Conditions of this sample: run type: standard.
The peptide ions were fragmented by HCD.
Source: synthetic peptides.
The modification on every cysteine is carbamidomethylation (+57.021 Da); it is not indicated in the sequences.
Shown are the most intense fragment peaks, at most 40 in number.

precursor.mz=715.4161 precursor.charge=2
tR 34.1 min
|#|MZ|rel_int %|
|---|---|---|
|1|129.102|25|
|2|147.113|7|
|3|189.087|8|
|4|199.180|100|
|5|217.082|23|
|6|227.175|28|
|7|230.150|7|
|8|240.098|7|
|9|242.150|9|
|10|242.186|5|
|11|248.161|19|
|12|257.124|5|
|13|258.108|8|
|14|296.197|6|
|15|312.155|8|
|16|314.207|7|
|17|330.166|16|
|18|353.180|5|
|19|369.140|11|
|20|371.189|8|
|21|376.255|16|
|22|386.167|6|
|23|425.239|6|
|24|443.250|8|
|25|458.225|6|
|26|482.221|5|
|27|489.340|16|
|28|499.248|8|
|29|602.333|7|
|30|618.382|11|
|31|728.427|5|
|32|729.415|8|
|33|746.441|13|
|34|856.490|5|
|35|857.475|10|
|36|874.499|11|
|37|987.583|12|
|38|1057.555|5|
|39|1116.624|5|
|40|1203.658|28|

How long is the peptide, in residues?
A total of 12 residues.

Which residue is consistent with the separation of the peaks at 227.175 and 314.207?
With a residue mass of 87.032, serine (S) matches the gap of 87.032.

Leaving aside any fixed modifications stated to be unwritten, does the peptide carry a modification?
No modification to report.

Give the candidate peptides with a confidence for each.
  LISELQQELKTK [99%]

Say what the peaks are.
| m/z | ion |
|---|---|
| 147.113 | y1 |
| 248.161 | y2 |
| 376.255 | y3 |
| 489.340 | y4 |
| 618.382 | y5 |
| 746.441 | y6 |
| 874.499 | y7 |
| 987.583 | y8 |
| 1116.624 | y9 |
| 1203.658 | y10 |
| 602.333 | y10++ |
| 227.175 | b2 |
| 314.207 | b3 |
| 443.250 | b4 |
| 129.102 | y1-H2O |
| 230.150 | y2-H2O |
| 728.427 | y6-H2O |
| 729.415 | y6-NH3 |
| 856.490 | y7-H2O |
| 857.475 | y7-NH3 |
| 296.197 | b3-H2O |
| 425.239 | b4-H2O |
| 199.180 | a2 |
| 189.087 | internal SE-CO |
| 217.082 | internal SE |
| 240.098 | internal QE-H2O |
| 242.150 | internal LQ |
| 242.186 | internal LK |
| 257.124 | internal QQ |
| 258.108 | internal QE |
| 312.155 | internal ISE-H2O |
| 330.166 | internal ISE |
| 353.180 | internal ELQ-H2O |
| 371.189 | internal ELQ |
| 386.167 | internal QQE |
| 458.225 | internal SELQ |
| 499.248 | internal ELQQ |

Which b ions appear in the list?
b2, b3 and b4.

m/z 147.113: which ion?
The peak at m/z 147.113 is assigned to y1, which represents the last residue (K), charge 1+.

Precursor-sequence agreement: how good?
The error is -0.8 ppm relative to the theoretical m/z of 715.4167.